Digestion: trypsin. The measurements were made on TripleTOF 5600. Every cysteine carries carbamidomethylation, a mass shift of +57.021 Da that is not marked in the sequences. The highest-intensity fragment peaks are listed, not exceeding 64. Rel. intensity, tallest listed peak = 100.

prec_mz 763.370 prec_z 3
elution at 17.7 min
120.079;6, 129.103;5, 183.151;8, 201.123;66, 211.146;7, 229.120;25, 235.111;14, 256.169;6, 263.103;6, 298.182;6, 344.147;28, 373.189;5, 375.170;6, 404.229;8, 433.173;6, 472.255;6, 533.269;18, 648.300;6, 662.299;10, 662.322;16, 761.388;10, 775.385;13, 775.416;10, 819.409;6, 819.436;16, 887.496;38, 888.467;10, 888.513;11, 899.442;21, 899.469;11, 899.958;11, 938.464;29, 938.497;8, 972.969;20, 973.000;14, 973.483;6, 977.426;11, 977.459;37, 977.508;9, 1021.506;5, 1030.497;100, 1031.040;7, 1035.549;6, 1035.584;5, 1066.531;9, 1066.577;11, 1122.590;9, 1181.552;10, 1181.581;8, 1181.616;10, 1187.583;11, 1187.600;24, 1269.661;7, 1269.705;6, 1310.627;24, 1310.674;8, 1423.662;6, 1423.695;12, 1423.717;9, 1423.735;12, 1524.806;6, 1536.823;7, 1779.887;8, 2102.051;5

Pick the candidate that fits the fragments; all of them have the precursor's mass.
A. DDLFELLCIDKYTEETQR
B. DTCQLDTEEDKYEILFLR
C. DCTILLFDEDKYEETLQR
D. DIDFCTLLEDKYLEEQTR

(D)
Compare the matched b and y ions: 6 for A, 0 for B, 5 for C and 14 for D.

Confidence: high, 99%
Ion assignments:
* 120.079 = F immonium
* 201.123 = a2
* 229.120 = b2
* 235.111 = internal DF-CO
* 263.103 = internal DF
* 344.147 = b3
* 375.170 = internal CTL
* 404.229 = y3
* 533.269 = y4
* 662.299 = y5
* 775.385 = y6
* 819.409 = y13++
* 899.442 = y14++
* 938.464 = y7
* 972.969 = y15++
* 1030.497 = y16++
* 1181.581 = y9
* 1310.627 = y10
* 1423.717 = y11
* 1779.887 = y14-H2O